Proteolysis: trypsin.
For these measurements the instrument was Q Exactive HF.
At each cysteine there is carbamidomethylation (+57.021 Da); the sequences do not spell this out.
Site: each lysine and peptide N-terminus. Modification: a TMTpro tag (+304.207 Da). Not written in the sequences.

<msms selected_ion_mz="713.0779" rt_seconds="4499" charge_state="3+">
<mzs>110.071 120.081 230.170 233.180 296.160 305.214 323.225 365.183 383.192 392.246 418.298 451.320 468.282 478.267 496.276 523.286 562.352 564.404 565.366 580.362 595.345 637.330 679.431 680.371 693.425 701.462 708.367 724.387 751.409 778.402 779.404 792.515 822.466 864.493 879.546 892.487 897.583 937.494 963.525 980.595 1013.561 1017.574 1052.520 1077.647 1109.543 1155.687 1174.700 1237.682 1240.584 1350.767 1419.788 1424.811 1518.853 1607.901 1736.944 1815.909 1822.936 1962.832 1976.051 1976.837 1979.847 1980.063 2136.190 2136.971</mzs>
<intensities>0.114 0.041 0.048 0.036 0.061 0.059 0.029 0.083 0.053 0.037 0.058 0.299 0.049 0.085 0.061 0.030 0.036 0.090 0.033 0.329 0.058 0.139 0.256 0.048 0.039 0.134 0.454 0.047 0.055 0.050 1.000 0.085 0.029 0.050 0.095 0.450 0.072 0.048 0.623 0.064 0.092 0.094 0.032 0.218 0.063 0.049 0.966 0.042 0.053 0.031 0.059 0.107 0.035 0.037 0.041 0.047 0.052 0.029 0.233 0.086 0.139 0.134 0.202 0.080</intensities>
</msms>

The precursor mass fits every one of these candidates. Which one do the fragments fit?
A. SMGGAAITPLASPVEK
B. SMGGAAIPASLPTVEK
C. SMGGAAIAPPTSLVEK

SMGGAAIAPPTSLVEK, listed as C.

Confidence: near certain
Peak labels:
- 451.320: y1
- 580.362: y2
- 679.431: y3
- 792.515: y4
- 879.546: y5
- 980.595: y6
- 1077.647: y7
- 1174.700: y8
- 392.246: b1
- 523.286: b2
- 637.330: b4
- 708.367: b5
- 779.404: b6
- 892.487: b7
- 963.525: b8
- 562.352: y2-H2O
- 864.493: y15-H2O 2+
- 680.371: a5
- 751.409: a6
- 296.160: PPT internal
- 383.192: PPTS internal
- 496.276: PPTSL internal
- 595.345: PPTSLV internal
- 305.214: tag ion